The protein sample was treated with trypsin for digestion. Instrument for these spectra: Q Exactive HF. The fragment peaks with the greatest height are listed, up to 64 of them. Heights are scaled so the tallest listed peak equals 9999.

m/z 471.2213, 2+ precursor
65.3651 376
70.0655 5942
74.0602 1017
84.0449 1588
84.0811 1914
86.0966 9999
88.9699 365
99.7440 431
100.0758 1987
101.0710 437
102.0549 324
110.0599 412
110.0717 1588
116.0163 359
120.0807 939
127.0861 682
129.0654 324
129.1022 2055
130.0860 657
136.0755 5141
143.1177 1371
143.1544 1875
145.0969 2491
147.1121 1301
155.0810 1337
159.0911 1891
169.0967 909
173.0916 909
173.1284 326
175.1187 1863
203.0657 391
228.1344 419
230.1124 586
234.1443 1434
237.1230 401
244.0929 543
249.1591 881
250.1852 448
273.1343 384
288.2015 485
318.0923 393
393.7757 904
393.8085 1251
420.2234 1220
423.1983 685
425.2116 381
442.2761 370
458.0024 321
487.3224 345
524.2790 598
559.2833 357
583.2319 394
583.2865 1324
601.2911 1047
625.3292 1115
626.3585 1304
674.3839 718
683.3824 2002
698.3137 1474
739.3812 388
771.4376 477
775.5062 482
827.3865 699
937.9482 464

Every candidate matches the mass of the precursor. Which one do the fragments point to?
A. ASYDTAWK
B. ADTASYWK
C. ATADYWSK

ATADYWSK, labeled C. Matched ions (b and y): 1 for A, 2 for B and 6 for C.

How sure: secure, 99%
Fragment ions: imm(Y) 136.0755; a2 145.0969; y1-H2O 129.1022; imm(K-NH3) 84.0811; imm(W) 159.0911; y5 698.3137; y2 234.1443; b2-H2O 155.0810; y4 583.2865; y1 147.1121; y3 420.2234; imm(T) 74.0602; b2 173.0916; y1-NH3 130.0860